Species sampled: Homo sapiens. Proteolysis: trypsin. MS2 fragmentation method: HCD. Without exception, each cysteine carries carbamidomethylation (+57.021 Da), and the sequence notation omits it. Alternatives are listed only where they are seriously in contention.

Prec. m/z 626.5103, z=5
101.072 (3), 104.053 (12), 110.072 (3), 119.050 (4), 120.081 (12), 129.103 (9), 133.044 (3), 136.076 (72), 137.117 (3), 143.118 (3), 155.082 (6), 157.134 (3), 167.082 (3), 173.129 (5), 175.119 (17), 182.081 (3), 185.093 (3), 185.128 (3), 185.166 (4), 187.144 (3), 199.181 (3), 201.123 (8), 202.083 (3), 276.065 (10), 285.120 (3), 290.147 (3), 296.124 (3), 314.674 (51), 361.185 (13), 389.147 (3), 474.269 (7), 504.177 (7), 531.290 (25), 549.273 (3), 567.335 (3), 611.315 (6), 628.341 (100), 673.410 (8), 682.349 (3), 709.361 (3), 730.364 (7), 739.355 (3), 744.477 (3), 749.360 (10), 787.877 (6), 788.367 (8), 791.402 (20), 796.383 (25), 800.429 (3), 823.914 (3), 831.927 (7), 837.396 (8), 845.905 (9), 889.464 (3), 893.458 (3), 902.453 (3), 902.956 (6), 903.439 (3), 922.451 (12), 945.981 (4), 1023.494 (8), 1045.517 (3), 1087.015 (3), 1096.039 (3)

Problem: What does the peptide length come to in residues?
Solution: 28 residues long.

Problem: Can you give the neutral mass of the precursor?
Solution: 3127.515 Da = 5 × (m/z − 1.00728).

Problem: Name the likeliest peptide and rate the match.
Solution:
#1 CDIDIRKDLYANNVLSGGTTMYPGIADR, probability 0.99

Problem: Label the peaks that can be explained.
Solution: 104.053: imm M; 133.044: a1; 136.076: imm Y; 155.082: int(PG); 157.134: int(IA-CO); 173.129: int(LS-CO); 175.119: y1; 185.128: int(IA); 201.123: int(LS); 202.083: int(SGG); 276.065: b2; 290.147: y2; 314.674: y6++; 361.185: y3; 389.147: b3; 474.269: y4; 504.177: b4; 531.290: y5; 611.315: y6-NH3; 628.341: y6; 682.349: b11++; 730.364: b12-H2O++; 739.355: b12++; 787.877: b13-NH3++; 791.402: y7; 796.383: b13++; 837.396: b14-NH3++; 845.905: b14++; 893.458: b15-H2O++; 902.453: b15++; 902.956: b15++ M+1; 922.451: y8; 945.981: b16++; 1023.494: y9